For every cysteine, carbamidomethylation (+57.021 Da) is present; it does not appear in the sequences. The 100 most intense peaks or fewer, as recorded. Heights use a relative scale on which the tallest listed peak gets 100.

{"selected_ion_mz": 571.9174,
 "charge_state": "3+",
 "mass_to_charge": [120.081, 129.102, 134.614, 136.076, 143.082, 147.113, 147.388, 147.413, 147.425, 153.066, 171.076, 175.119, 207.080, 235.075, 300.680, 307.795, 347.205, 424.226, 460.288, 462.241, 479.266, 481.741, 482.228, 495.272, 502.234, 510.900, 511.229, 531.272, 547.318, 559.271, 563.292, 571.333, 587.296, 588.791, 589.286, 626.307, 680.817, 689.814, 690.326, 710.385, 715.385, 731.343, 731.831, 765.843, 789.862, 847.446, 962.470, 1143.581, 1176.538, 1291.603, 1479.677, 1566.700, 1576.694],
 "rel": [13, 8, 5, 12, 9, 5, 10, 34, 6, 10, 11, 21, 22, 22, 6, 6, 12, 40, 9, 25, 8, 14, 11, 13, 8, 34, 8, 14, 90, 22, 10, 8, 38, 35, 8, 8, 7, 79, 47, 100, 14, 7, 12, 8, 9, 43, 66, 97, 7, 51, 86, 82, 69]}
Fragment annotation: y1 +R = 175.119, y3 +AT = 347.205, y4 +L = 460.288, y5 +S = 547.318, y6 +Y = 710.385, y7 +H = 847.446, y7(2+) = 424.226, y8 +D = 962.470, y8(2+) = 481.741, y9(2+) +V = 531.272, y10(2+) +D = 588.791, y11 +D = 1291.603, y12(2+) +S = 689.814, y13 +T = 1479.677, y14 +S = 1566.700, b2 +M(ox)S = 235.075, y12-H2O(2+) = 680.817, y13-H2O(2+) = 731.343, y13-NH3(2+) = 731.831, b2-CH4SO = 171.076, a2 = 207.080, immonium Y = 136.076
Top candidate: M(ox)STSDDVDHYSLATR [very strong]
Modifications: oxidation on M1 | Chemical formula: C69H108N20O29S | Theoretical neutral mass: 1712.7312 Da | Precursor mass error: -0.5 ppm | Matched intensity: 60% | Source protein: ATPase family protein 2 homolog (LOC113497517, A0A7E5VX36) | Location: 666-680 | Species: Trichoplusia ni | Neutral mass: 1712.730 Da

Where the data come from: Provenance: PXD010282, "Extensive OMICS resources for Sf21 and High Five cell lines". The study's record names Spodoptera frugiperda and Trichoplusia ni. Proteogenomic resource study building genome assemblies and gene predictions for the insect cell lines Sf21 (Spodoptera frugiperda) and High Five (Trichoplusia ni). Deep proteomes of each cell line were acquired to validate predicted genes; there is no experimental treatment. Conditions of this sample: strain: High Five; material: cells; extract: tryptic peptides, high pH reversed-phase prefractionated; method: MaxQuant Andromeda peak list, HCD FTMS. The proteins had been digested by trypsin. Fragments with a clear isotope pattern were recalculated as singly charged ions.